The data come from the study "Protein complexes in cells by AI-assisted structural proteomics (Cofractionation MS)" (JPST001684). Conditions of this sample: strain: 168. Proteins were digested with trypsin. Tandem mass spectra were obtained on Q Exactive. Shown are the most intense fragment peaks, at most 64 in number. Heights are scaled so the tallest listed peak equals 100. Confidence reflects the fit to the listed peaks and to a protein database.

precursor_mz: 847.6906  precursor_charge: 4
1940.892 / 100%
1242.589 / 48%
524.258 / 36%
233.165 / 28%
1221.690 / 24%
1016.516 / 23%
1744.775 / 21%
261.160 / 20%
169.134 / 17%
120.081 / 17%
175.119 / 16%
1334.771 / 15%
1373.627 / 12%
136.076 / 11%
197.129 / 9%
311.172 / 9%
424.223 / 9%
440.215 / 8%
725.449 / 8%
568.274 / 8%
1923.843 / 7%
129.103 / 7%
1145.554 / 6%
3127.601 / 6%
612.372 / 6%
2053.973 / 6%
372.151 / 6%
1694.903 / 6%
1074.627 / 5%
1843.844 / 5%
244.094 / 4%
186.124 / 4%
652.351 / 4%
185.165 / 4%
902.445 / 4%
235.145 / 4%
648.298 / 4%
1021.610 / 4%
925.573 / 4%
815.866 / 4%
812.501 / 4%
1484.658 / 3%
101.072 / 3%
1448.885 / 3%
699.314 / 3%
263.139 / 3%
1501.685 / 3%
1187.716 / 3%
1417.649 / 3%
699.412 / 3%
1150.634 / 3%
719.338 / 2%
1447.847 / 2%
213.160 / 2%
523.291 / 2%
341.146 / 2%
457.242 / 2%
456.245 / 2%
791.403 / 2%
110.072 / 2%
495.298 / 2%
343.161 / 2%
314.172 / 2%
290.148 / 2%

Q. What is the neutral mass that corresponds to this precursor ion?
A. M = (m/z − 1.00728) × 4 = 3386.733 Da.

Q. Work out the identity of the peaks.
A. 175.119 (y1), 290.148 (y2), 524.258 (y4), 652.351 (y5), 902.445 (y7), 1242.589 (y10), 1373.627 (y11), 1501.685 (y12), 815.866 (y13++), 1744.775 (y14), 1843.844 (y15), 1940.892 (y16), 2053.973 (y17), 3127.601 (y27), 261.160 (b2), 424.223 (b3), 523.291 (b4), 1021.610 (b9), 1221.690 (b11), 1334.771 (b12), 1447.847 (b13), 1484.658 (y12-NH3), 233.165 (a2), 495.298 (a4), 169.134 (internal PV-CO), 186.124 (internal GK), 197.129 (internal PV), 235.145 (internal YV-CO), 244.094 (internal NE), 263.139 (internal YV), 311.172 (internal PVN), 314.172 (internal IEA), 341.146 (internal PNE), 343.161 (internal VNE), 372.151 (internal NEQ), 440.215 (internal PVNE), 568.274 (internal PVNEQ), 699.314 (internal PVNEQM), 719.338 (internal PNESYK), 101.072 (Imm-Q), 110.072 (Imm-H), 120.081 (Imm-F), 136.076 (Imm-Y)

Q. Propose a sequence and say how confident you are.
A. FIYVSLGKIEALLPVNEQMPNESYKPHDR (99%)

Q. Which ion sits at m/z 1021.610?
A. For m/z 1021.610, the assignment is b9: the first 9 residues (FIYVSLGKI), charge 1+.

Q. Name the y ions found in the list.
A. y1, y2, y4, y5, y7, y10, y11, y12, y13, y14, y15, y16, y17 and y27.